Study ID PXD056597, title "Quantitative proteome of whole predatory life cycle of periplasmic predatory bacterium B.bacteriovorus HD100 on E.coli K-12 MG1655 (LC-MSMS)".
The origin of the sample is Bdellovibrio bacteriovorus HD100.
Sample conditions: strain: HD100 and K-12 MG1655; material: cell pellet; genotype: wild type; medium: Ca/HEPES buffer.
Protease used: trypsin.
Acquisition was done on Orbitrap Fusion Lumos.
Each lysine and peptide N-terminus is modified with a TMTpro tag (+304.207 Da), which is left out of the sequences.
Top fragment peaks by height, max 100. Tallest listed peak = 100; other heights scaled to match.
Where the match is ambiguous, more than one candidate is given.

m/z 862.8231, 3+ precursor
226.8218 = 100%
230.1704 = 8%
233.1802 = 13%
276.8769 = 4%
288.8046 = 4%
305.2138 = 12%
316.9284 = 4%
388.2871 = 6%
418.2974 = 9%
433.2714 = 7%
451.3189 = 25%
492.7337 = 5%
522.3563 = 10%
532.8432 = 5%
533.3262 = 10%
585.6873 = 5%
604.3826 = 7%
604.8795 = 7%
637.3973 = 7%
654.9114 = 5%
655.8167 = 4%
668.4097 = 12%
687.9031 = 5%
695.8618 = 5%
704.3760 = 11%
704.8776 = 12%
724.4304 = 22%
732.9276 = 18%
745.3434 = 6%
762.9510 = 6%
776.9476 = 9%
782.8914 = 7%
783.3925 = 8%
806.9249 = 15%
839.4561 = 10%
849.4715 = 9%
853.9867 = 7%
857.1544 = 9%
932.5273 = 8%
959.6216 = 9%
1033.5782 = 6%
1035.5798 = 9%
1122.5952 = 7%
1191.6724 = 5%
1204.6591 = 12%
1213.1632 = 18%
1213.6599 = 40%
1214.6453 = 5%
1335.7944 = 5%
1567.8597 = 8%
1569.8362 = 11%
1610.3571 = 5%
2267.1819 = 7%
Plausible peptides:
* IDKLEQESPVDSWK - firm, 99%
Precursor mass error: -1.8 ppm | From protein: Regulatory protein (phcB, Q6MIS7) | Protein positions: 169-182 | Taxon: Bdellovibrio bacteriovorus | Order taken from the database: K3-E5, P9-V10
Assignments: 305.21 is whole tag, 418.30 is b1, 451.32 is y1, 533.33 is b2, 604.38 is b5 2+, 604.88 is b5 2+ 13C, 637.40 is y2, 668.41 is b6 2+, 724.43 is y3, 732.93 is b7 2+, 839.46 is y4, 857.15 is precursor-NH3 3+, 1035.58 is y6, 1122.60 is y7, 1335.79 is b6